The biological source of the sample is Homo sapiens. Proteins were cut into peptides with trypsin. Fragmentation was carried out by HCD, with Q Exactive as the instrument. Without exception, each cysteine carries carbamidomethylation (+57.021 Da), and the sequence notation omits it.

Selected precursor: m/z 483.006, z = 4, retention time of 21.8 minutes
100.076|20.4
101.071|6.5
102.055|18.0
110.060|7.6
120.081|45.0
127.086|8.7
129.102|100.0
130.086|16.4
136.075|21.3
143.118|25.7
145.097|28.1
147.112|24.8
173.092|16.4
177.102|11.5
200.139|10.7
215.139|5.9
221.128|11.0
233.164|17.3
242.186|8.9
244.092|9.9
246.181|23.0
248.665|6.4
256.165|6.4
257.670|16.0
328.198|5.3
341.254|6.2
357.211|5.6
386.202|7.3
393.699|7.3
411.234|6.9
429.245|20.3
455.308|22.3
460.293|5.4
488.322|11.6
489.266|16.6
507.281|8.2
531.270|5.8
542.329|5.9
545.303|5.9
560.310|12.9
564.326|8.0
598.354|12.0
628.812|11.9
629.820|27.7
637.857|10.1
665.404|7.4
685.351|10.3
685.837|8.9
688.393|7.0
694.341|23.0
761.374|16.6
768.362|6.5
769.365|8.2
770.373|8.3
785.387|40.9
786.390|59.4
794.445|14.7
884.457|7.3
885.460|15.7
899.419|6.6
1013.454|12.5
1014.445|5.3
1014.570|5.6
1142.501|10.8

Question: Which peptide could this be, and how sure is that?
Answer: AKQTLENERGELANEVK
Assignment confidence: firm, 99%

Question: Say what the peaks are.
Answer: immonium Q at 101.071, immonium E at 102.055, y1-18 at 129.102, y1-17 at 130.086, y1 at 147.112, b2 at 200.139, y2 at 246.181, b3 at 328.198, y3-18 at 357.211, b4-18 at 411.234, b4 at 429.245, y4 at 489.266, b5 at 542.329, b11(2+) at 628.812, y11(2+) at 629.820, b12(2+) at 685.351, y12(2+) at 694.341

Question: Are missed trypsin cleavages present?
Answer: The enzyme failed to cut after K2 and R9, giving a count of 2.

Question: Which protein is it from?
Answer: Myosin-9 (MYH9, P35579), residues 1218 to 1234.

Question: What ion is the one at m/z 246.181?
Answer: Assignment for m/z 246.181: y2, i.e. the last 2 residues (VK), charge 1+.

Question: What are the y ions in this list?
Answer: y1, y2, y4, y11 and y12.